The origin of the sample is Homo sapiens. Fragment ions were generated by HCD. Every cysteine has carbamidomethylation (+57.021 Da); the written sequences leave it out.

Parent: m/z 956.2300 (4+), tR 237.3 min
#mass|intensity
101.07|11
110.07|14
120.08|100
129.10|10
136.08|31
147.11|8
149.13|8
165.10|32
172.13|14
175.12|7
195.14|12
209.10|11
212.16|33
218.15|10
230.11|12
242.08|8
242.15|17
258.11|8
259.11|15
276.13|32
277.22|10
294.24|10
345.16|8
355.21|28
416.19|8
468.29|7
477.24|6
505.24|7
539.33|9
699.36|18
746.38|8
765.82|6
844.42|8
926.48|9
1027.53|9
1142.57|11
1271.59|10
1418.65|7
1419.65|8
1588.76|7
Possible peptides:
1. DLRFQSAAIGALQEASEAYLVGLFEDTNLCAIHAK | 90%
Formula: C169H265N45O54S
Precursor mass error: -4.8 ppm
Explained intensity: 69%
Protein match: Histone H3.3 (H3-3A, P84243)
Residues: 82-116
Fragment matches: 101.07 is Q immonium, 110.07 is H immonium, 120.08 is F immonium, 129.10 is y_1-H2O, 136.08 is Y immonium, 147.11 is y_1, 209.10 is internal HA, 218.15 is y_2, 230.11 is internal SAA, 242.15 is internal LQ, 258.11 is internal QE, 276.13 is internal FQ, 345.16 is internal LCA, 355.21 is y_3, 468.29 is y_4, 539.33 is y_5, 699.36 is y_6, 844.42 is y_15++, 926.48 is y_8, 1027.53 is y_9, 1142.57 is y_10, 1271.59 is y_11, 1418.65 is y_12, 1419.65 is y_12 13C, 1588.76 is y_14